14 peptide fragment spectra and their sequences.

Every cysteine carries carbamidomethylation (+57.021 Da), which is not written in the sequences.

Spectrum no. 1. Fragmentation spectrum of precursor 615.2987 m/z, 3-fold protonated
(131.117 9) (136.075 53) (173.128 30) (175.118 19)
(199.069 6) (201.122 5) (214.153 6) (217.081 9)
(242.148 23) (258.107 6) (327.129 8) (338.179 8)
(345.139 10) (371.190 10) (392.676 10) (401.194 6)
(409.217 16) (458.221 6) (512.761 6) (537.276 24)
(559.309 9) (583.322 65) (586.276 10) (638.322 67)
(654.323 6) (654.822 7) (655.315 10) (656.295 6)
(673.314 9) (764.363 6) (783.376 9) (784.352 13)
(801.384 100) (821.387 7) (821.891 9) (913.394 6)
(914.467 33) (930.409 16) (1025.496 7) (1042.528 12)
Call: LQESQSEQIYTQAYR (0.99)
Matched intensity: 74% | Stretches of unproven order: L1-Q2
Peak annotations:
mz,ion
136.075,imm(Y)
175.118,y1
199.069,ES-H2O internal
214.153,a2
217.081,ES internal
242.148,b2
258.107,QE internal
327.129,QES-H2O internal
338.179,y2
345.139,QES internal
371.190,b3
401.194,y6++
409.217,y3
458.221,b4
512.761,y8-H2O++
537.276,y4
586.276,b5
638.322,y5
673.314,b6
783.376,y6-H2O
784.352,b7-H2O
801.384,y6
913.394,b8-NH3
914.467,y7
930.409,b8
1025.496,b9-H2O
1042.528,y8

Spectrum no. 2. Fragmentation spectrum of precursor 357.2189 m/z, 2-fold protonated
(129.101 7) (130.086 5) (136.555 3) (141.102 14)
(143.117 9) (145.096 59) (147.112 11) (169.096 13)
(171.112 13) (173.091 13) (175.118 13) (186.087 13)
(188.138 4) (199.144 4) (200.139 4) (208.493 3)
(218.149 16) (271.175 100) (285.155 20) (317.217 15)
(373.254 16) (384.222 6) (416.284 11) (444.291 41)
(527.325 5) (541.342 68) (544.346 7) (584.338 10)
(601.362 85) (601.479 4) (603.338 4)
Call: TAPAVVR (0.85)
Matched intensity: 61% | Stretches of unproven order: T1-A2
Peak annotations:
mz,ion
141.102,AP-CO internal
143.117,AV-CO internal
145.096,a2
169.096,AP internal
171.112,AV internal
173.091,b2
175.118,y1
199.144,VV internal
271.175,y5++
373.254,y3
444.291,y4
541.342,y5

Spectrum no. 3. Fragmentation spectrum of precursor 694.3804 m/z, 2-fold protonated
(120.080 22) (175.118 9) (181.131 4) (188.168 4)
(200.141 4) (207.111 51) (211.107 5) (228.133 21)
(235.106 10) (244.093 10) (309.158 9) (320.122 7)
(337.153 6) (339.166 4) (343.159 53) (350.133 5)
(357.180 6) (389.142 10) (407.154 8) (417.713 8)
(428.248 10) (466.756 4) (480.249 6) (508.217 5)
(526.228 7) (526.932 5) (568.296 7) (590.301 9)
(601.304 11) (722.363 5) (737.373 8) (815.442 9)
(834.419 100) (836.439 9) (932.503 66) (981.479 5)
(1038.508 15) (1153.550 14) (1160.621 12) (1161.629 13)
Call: VQDIPLLEDAFK (0.90)
Matched intensity: 38% | Stretches of unproven order: V1-Q2, P5-L6, L7-E8, D9-K12
Peak annotations:
mz,ion
120.080,imm(F)
200.141,a2
211.107,b2-NH3
228.133,b2
343.159,b3
466.756,y8++
480.249,y4
568.296,PLLED internal
722.363,y6
932.503,y8
1160.621,y10
1161.629,y10 13C

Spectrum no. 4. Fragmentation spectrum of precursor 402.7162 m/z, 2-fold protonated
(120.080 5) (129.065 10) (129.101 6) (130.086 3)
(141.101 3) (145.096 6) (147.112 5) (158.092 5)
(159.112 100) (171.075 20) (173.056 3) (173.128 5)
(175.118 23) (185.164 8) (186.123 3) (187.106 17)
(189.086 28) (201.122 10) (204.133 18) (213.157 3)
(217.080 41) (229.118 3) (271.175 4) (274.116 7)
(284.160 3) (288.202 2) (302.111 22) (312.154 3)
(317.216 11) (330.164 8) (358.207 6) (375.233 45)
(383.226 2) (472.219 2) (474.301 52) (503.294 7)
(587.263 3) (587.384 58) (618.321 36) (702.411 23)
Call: SVDWIGK (0.99)
Matched intensity: 34% | Stretches of unproven order: S1-V2
Peak annotations:
mz,ion
129.101,y1-H2O
130.086,y1-NH3
147.112,y1
159.112,a2
186.123,y2-H2O
187.106,b2
204.133,y2
317.216,y3
472.219,DWIG internal
503.294,y4
618.321,y5

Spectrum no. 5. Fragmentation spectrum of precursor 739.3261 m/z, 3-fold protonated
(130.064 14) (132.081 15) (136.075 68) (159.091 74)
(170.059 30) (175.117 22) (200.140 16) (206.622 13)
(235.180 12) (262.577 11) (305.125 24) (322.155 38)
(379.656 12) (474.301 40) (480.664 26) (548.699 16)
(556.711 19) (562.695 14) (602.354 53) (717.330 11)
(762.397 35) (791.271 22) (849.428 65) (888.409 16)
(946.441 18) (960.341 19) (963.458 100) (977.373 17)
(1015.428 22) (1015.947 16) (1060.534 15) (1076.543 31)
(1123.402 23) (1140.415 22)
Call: WYDSHCQYLNSCQSVIR (0.99)
Matched intensity: 71% | Stretches of unproven order: Y2-Q7, S14-I16
Peak annotations:
mz,ion
136.075,imm(Y)
159.091,imm(W)
175.117,y1
322.155,a2
474.301,y4
480.664,b7-NH3++
602.354,y5
762.397,y6
849.428,y7
946.441,y8-NH3
960.341,b7-NH3
963.458,y8
977.373,b7
1015.428,y16++
1076.543,y9
1123.402,b8-NH3
1140.415,b8

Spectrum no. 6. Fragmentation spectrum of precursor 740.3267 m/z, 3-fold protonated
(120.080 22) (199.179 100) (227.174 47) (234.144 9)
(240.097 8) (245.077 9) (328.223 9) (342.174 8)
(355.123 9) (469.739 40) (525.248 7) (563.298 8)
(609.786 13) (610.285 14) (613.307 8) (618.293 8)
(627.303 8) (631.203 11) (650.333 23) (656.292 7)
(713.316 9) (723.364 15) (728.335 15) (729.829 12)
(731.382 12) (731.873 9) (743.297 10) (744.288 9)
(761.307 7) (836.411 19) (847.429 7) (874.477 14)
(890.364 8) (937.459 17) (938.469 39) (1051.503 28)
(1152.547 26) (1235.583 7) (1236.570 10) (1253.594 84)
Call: QQDM[Oxidation]ELFEDEPLDYM[Oxidation]KR (0.90)
Matched intensity: 31% | Stretches of unproven order: Q1-L6, E8-E10, P11-L12, Y14-R17
Peak annotations:
mz,ion
120.080,imm(F)
240.097,b2-NH3
355.123,b3-NH3
469.739,y7++
525.248,y8-H2O++
613.307,y4
631.203,b5-NH3
656.292,y10++
728.335,y5
729.829,y11++
743.297,b6-H2O
744.288,b6-NH3
761.307,b6
874.477,y7-CH4SO
890.364,b7-H2O
938.469,y7

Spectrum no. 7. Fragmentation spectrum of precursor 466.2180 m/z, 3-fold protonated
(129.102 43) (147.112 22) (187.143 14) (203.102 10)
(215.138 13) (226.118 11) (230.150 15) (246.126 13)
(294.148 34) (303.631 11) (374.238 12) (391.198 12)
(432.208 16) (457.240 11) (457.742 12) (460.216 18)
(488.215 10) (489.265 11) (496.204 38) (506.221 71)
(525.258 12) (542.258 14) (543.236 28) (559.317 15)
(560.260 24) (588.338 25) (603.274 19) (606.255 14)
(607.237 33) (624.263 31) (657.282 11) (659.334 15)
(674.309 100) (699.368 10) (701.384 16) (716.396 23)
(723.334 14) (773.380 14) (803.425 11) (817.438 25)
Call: KFDDPAVQSDM[Oxidation]K (0.99)
Matched intensity: 63% | Stretches of unproven order: K1-D3, S9-D10
Peak annotations:
mz,ion
129.102,y1-H2O
147.112,y1
230.150,y2-CH4SO
294.148,y2
303.631,y5-H2O++
391.198,b3
432.208,y4-CH4SO
460.216,precursor-H2O+++
488.215,b4-H2O
496.204,y4
506.221,b4
603.274,b5
606.255,y5-H2O
607.237,y5-NH3
624.263,y5
657.282,b6-NH3
659.334,y6-CH4SO
674.309,b6
723.334,y6
773.380,b7

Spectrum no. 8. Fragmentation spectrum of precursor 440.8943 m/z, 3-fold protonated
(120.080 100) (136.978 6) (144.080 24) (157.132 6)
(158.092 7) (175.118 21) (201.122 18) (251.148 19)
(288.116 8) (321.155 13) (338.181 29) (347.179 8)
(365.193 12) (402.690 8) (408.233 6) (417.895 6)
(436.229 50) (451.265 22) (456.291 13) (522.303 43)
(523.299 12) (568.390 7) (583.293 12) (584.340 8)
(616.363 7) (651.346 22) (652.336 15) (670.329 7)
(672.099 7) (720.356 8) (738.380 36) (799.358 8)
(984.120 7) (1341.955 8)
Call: HLNAFSEALYR (0.99)
Matched intensity: 74% | Stretches of unproven order: H1-L2
Peak annotations:
mz,ion
120.080,imm(F)
158.092,y1-NH3
175.118,y1
251.148,b2
288.116,SEA internal
321.155,y2-NH3
338.181,y2
347.179,b3-H2O
365.193,b3
408.233,a4
436.229,b4
451.265,y3
522.303,y4
583.293,b5
651.346,y5
670.329,b6
720.356,y6-H2O
738.380,y6
799.358,b7

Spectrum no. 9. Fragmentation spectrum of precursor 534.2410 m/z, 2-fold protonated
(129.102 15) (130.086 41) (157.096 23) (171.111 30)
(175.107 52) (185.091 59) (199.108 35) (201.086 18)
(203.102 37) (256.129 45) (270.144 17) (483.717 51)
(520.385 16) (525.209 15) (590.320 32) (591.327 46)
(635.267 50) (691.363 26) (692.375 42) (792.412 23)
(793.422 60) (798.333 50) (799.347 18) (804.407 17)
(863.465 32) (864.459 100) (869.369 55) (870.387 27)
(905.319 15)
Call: TPAYGNDSSR (0.90)
Matched intensity: 27% | Stretches of unproven order: G5-R10
Peak annotations:
mz,ion
171.111,a2
199.108,b2
270.144,b3
483.717,y9++
635.267,y6
798.333,y7
869.369,y8

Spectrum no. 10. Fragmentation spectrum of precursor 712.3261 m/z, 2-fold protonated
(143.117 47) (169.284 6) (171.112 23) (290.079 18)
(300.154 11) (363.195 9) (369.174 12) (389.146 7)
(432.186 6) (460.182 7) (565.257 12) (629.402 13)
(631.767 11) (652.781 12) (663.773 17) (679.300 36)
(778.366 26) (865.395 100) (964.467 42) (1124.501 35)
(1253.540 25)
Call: AVECVSVNSDSTR (0.99)
Matched intensity: 84% | Stretches of unproven order: A1-V2, S9-D10, S11-R13
Peak annotations:
mz,ion
143.117,a2
171.112,b2
290.079,EC internal
300.154,b3
363.195,y3
389.146,VEC internal
460.182,b4
565.257,y5
679.300,y6
778.366,y7
865.395,y8
964.467,y9
1124.501,y10
1253.540,y11

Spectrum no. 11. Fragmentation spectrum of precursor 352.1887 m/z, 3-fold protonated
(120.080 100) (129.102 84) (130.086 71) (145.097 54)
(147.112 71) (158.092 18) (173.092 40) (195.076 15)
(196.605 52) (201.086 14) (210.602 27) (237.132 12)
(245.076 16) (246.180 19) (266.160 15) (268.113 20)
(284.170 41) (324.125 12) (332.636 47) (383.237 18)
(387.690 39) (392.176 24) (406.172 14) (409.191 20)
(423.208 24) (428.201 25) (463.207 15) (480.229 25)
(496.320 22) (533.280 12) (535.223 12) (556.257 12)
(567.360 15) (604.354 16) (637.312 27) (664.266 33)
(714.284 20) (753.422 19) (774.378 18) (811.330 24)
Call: TAEDAALVHK (0.99)
Matched intensity: 39% | Stretches of unproven order: T1-A2, D4-A5
Peak annotations:
mz,ion
129.102,y1-H2O
130.086,y1-NH3
145.097,a2
147.112,y1
173.092,b2
266.160,y2-H2O
284.170,y2
383.237,y3
496.320,y4
567.360,y5
753.422,y7

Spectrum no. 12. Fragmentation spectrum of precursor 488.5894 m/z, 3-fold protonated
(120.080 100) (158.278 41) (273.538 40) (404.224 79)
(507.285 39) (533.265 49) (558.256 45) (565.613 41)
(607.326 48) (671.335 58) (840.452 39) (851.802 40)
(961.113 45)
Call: M[Oxidation]PEALLFLEGATR (0.90)
Matched intensity: 50% | Stretches of unproven order: M1-L5, F7-L8, G10-R13
Peak annotations:
mz,ion
120.080,imm(F)
404.224,y4
533.265,y5
558.256,b5
671.335,b6

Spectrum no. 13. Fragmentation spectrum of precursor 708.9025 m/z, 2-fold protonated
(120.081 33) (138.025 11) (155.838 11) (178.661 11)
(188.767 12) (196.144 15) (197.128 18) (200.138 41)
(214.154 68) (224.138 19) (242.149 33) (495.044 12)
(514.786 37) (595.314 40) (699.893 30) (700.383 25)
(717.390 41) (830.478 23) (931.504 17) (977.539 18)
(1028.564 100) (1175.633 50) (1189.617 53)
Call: QIFPTLSIDQVR (0.90)
Matched intensity: 66% | Stretches of unproven order: Q1-I2, S7-R12
Peak annotations:
mz,ion
120.081,imm(F)
214.154,a2
224.138,b2-H2O
242.149,b2
514.786,y9++
699.893,precursor-H2O++
700.383,precursor-NH3++
717.390,y6
830.478,y7
931.504,y8
1028.564,y9
1175.633,y10

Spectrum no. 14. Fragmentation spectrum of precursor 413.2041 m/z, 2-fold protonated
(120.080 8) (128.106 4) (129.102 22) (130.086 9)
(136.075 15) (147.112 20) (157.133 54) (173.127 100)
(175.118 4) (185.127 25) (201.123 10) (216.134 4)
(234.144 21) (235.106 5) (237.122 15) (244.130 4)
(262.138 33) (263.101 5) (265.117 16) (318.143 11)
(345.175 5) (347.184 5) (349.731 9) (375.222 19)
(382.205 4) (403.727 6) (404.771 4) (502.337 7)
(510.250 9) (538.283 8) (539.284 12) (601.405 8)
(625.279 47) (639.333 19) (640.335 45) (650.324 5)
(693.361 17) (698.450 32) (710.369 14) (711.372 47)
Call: SIDFESK (0.98)
Matched intensity: 36% | Stretches of unproven order: S1-I2, F4-E5
Peak annotations:
mz,ion
120.080,imm(F)
129.102,y1-H2O
130.086,y1-NH3
147.112,y1
173.127,a2
201.123,b2
216.134,y2-H2O
234.144,y2
345.175,y3-H2O
510.250,y4
625.279,y5

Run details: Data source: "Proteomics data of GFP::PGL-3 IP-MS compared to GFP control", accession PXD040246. The analysed material came from Caenorhabditis elegans. Embryo extracts incubated with GFP-Trap beads, washed, boiled in SDS buffer, SDS-PAGE and in-gel digestion; nanoLC (C18, 73-min gradient) on Orbitrap Exploris 480 with FAIMS Pro (CV -45/-65), DDA, label-free quantification. Sample conditions: material: embryos; treatment: heat stress (26 °C); extract: GFP-Trap immunoprecipitation. Digest: trypsin. MS/MS on Orbitrap Exploris 480, fragmentation by HCD.